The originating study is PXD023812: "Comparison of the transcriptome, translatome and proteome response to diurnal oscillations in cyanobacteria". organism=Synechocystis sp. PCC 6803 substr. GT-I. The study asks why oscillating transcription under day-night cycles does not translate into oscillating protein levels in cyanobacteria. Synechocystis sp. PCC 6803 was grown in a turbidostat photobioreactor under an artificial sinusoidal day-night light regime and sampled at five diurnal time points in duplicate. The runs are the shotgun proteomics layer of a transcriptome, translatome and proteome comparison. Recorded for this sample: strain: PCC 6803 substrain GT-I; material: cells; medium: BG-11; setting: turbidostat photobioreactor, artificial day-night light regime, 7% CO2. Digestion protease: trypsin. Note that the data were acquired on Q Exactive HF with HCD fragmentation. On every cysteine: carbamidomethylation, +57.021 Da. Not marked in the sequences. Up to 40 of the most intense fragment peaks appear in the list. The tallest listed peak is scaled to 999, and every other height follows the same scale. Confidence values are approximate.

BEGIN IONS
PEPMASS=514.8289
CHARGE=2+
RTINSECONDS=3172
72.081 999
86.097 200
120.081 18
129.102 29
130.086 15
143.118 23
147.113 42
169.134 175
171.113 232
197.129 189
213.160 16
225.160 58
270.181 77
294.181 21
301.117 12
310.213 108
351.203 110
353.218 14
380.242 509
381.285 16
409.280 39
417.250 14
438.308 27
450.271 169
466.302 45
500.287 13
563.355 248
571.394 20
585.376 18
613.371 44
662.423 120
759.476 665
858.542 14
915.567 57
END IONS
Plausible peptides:
* LGVPVIVGFK - 99%
Formula: C51H85N11O11
Mass error: +0.2 ppm
Cleavages seen: 9 of 9
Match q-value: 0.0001
From protein: Pyruvate kinase 2 (pyk2, P73534)
Residues: 550-559
Species: Synechocystis sp.
Order not fixed by the main ion series: none
Interpreted peaks: y1 = 147.113, y2 = 294.181, y3 = 351.203, y4 = 450.271, y5 = 563.355, y6 = 662.423, y7 = 759.476, y7++ = 380.242, y8 = 858.542, y9 = 915.567, b2 = 171.113, b3 = 270.181, b5 = 466.302, y1-H2O = 129.102, y1-NH3 = 130.086, a2 = 143.118, a5 = 438.308, int(VP-CO) = 169.134, int(VP) = 197.129, int(VI) = 213.160, int(PVI) = 310.213, int(GVPV) = 353.218, int(VPVI) = 409.280, int(IVGF) = 417.250, int(PVIVGF) = 613.371, Imm-V = 72.081, Imm-L/I = 86.097, Imm-F = 120.081